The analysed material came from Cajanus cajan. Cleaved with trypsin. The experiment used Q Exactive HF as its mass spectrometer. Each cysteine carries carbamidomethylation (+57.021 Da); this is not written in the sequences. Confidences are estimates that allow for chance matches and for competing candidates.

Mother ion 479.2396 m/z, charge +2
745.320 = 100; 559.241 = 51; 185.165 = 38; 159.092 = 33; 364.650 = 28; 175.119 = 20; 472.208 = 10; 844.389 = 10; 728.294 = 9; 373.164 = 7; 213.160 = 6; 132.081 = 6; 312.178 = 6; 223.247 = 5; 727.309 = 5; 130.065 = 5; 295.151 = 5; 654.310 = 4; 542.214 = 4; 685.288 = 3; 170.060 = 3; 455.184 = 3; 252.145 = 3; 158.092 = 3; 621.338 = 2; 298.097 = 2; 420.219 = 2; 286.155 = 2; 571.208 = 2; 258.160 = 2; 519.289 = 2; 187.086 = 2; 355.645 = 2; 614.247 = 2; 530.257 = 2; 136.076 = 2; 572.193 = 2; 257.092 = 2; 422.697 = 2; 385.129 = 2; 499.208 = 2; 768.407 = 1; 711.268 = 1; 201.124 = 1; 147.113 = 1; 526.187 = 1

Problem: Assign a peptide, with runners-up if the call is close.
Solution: LVWSCHR
Reliability: 99%

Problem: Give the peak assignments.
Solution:
158.09 → y1-NH3
159.09 → imm(W)
175.12 → y1
185.17 → a2
213.16 → b2
258.16 → int. VW-CO
286.16 → int. VW
295.15 → y2-NH3
298.10 → int. CH
312.18 → y2
364.65 → y5-NH3^2
373.16 → y5^2
385.13 → int. SCH
422.70 → y6^2
455.18 → y3-NH3
472.21 → y3
542.21 → y4-NH3
559.24 → y4
571.21 → int. WSCH
727.31 → y5-H2O
728.29 → y5-NH3
745.32 → y5
844.39 → y6

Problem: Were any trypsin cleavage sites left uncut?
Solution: Count: 0.

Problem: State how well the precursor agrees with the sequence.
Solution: That is an error of -0.4 ppm, since the calculated m/z is 479.2398.